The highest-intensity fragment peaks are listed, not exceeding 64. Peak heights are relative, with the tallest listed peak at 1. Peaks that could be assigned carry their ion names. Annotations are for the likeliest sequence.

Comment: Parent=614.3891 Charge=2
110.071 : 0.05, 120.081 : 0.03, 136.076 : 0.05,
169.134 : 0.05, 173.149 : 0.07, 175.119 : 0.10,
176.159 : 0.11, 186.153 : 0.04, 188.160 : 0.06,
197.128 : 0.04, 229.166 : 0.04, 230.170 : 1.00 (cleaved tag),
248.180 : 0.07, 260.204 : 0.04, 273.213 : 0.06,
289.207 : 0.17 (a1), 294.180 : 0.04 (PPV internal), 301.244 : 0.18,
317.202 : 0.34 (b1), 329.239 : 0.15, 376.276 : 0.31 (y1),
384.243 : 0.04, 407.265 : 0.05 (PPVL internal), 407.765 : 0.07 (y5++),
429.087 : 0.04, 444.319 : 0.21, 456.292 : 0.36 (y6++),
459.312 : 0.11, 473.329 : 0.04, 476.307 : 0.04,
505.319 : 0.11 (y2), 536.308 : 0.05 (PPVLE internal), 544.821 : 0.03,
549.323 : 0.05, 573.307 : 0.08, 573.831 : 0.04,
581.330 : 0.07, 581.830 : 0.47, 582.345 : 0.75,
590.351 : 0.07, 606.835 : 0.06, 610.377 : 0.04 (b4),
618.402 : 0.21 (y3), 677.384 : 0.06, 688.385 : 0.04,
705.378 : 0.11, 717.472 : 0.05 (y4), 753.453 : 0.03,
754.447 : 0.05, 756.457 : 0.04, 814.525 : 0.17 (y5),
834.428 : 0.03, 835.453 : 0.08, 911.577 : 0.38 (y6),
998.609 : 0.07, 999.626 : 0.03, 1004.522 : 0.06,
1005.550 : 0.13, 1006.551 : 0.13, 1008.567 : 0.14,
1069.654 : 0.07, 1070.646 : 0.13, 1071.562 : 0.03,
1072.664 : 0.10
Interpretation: [TMT6plex]-SPPVLEK[TMT6plex] (0.99)
Modifications: a TMT 6/10/11-plex tag on the N-terminus and a TMT 6/10/11-plex tag on K7
Theoretical neutral mass: 1226.7640 Da
Precursor error: -0.3 ppm
Bond coverage: 6 of 6
Organism: Rattus norvegicus
Measured neutral mass: 1226.764 Da
Residues whose order the peaks leave open: none

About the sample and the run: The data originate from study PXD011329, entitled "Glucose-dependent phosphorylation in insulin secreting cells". Sample species: Rattus norvegicus. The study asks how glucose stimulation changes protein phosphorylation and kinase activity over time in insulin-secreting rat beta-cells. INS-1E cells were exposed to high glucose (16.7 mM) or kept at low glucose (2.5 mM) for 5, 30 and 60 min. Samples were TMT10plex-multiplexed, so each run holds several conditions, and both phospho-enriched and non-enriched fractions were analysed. The sample: strain: INS-1E; material: cell lysate; medium: Krebs-Ringer bicarbonate HEPES buffer; multiplexed conditions: high glucose 16.7 mM and low glucose 2.5 mM at 5, 30 and 60 min. Digested with trypsin. Analysis was carried out on LTQ Orbitrap Elite.